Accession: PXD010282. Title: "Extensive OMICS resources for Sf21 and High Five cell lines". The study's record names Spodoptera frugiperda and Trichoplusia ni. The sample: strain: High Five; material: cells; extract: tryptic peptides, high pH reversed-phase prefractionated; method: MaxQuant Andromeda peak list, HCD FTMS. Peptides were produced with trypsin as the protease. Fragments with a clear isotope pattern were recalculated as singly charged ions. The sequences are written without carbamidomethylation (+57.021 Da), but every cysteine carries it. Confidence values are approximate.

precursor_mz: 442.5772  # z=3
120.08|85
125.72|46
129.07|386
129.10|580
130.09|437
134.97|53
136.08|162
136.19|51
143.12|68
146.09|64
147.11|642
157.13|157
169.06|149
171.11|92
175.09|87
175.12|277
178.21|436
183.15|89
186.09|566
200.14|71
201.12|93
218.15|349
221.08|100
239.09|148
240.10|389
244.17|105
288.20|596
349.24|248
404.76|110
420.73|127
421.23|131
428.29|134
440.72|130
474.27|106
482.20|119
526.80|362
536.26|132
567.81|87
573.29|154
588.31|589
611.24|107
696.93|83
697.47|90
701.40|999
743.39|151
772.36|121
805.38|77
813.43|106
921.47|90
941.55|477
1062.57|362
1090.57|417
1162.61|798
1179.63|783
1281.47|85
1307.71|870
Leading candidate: QQQDELRPLAK
Match probability: 99%
Modified residues: none; Molecular formula: C56H96N18O19; Theoretical neutral mass: 1324.7099 Da; Precursor error: -0.1 ppm; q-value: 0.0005; Stretches of unproven order: D4-E5, L6-R7, P8-L9
Annotated peaks: [(147.11, "y1"), (218.15, "y2"), (428.29, "y4"), (697.47, "y6"), (349.24, "y6++"), (941.55, "y8"), (1179.63, "b10"), (129.10, "y1-H2O"), (130.09, "y1-NH3"), (200.14, "y2-H2O"), (201.12, "y2-NH3"), (404.76, "y7-H2O++"), (526.80, "y9-NH3++"), (240.10, "b2-NH3"), (482.20, "b4-H2O"), (611.24, "b5-H2O"), (440.72, "b7-H2O++"), (1090.57, "b9-H2O"), (1162.61, "b10-NH3")]